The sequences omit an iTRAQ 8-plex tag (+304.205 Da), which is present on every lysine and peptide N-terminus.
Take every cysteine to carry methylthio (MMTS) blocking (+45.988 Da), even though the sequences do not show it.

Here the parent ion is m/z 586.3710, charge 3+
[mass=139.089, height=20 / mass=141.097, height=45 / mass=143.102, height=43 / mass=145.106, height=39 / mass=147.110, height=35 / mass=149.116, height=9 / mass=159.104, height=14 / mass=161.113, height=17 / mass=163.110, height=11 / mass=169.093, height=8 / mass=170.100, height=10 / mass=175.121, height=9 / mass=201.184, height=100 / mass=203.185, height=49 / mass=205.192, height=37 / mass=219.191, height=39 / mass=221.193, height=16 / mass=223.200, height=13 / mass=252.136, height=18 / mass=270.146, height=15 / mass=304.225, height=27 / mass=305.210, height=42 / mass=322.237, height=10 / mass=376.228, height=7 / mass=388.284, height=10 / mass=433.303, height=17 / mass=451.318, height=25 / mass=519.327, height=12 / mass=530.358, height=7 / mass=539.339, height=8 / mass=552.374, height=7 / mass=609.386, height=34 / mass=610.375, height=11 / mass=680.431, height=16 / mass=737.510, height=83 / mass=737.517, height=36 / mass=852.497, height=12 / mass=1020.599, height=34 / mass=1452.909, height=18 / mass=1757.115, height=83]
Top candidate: KPATAAGTK
Certainty: 99%
Other possibilities: none
Mods: only the fixed ones; Molecular formula: C57[13C]21H137N20[15N]3O21; Precursor error: -3.6 ppm; Explained intensity: 29%; Bond coverage: 7 of 8; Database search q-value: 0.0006; Protein match: Histone H1.3 (H1-3, P16402); Species: Homo sapiens
Matched peaks: 737.510 (b1); 305.210 (intact tag); 1020.599 (y8); 609.386 (y3); 451.318 (y1); 252.136 (internal PAT-H2O); 680.431 (y4); 270.146 (internal PAT); 852.497 (y6); 539.339 (b5^2+); 552.374 (y2); 376.228 (y5^2+)

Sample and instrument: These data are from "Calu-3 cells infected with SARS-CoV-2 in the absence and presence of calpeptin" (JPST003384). Sample from Homo sapiens. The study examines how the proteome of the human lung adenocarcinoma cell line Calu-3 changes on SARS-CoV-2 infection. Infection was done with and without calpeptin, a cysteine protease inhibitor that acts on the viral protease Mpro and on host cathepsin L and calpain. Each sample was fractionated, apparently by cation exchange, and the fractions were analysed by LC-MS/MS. The protein sample was treated with trypsin for digestion. The mass spectrometer used for acquisition was TripleTOF 5600.